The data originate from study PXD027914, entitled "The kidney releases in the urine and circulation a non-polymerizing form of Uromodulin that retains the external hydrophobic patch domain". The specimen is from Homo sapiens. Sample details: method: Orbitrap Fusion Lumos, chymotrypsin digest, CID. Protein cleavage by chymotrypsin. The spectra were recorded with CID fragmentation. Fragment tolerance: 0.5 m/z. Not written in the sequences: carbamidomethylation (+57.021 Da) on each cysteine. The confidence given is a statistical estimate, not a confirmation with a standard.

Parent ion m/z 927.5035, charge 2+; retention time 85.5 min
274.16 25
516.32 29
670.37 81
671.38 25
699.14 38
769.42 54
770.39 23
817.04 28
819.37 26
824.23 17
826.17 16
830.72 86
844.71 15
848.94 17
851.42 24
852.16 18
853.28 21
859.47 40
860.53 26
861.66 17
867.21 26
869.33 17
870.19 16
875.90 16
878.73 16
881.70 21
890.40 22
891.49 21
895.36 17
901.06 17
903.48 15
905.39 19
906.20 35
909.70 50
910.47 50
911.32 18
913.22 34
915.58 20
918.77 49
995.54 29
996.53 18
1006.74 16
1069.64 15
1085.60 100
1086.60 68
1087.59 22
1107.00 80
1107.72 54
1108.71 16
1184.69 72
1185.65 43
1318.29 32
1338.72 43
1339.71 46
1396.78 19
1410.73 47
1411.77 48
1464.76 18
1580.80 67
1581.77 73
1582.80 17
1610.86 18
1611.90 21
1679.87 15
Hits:
#1 SRSLPEVPETIELEVR, 0.99
Modified residues: none; Elemental formula: C80H136N22O28; Theoretical neutral mass: 1852.9894 Da; Bond coverage: 8 of 15; Source protein: Basement membrane-specific heparan sulfate proteoglycan core protein (HSPG2, P98160); Precursor neutral mass: 1852.992 Da; Peptide ends: one end was not made by the enzyme
Annotated peaks:
274.16  y2
516.32  y4
670.37  b6
671.38  b6 isotope
769.42  b7
770.39  b7 isotope
859.47  y7
860.53  y7 isotope
918.77  precursor-H2O^2
995.54  b9
996.53  b9 isotope
1085.60  y9
1086.60  y9 isotope
1184.69  y10
1185.65  y10 isotope
1338.72  b12
1410.73  y12
1411.77  y12 isotope
1580.80  b14
1581.77  b14 isotope
1610.86  y14
1611.90  y14 isotope
1679.87  b15